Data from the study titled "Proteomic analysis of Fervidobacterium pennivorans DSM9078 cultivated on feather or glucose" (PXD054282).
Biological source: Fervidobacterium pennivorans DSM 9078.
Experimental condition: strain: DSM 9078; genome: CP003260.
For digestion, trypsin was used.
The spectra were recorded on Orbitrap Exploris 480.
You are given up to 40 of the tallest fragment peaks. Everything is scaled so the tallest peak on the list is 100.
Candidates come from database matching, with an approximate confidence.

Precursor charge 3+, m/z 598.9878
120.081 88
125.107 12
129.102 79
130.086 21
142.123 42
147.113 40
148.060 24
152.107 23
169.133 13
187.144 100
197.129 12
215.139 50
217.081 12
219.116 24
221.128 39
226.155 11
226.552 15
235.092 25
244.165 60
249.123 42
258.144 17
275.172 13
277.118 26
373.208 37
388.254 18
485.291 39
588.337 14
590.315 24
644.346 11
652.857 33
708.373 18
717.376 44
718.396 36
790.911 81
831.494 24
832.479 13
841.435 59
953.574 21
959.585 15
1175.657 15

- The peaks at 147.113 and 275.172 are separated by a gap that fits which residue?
  With a residue mass of 128.059, glutamine (Q) matches the gap of 128.059.

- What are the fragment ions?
  * 147.113 = y1
* 275.172 = y2
* 388.254 = y3
* 590.315 = y5
* 831.494 = y7
* 959.585 = y8
* 1175.657 = y10
* 588.337 = y10++
* 652.857 = y11++
* 717.376 = y12++
* 790.911 = y13++
* 841.435 = y14++
* 215.139 = b2
* 129.102 = y1-H2O
* 130.086 = y1-NH3
* 258.144 = y2-NH3
* 644.346 = y11-NH3++
* 708.373 = y12-H2O++
* 197.129 = b2-H2O
* 187.144 = a2
* 217.081 = internal ES
* 221.128 = internal TF-CO
* 249.123 = internal TF
* 277.118 = internal FE
* 120.081 = imm(F)

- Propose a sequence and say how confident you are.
  LTFEESEKLKSDLQK, 99%

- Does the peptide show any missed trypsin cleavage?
  2 in total, after K8 and K10.

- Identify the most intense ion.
  Assignment for m/z 187.144: a2, i.e. the first 2 residues (LT), charge 1+, minus CO.

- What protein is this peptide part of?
  Aspartyl/glutamyl-tRNA(Asn/Gln) amidotransferase subunit C (gatC, H9U9M9), residues 18 to 32.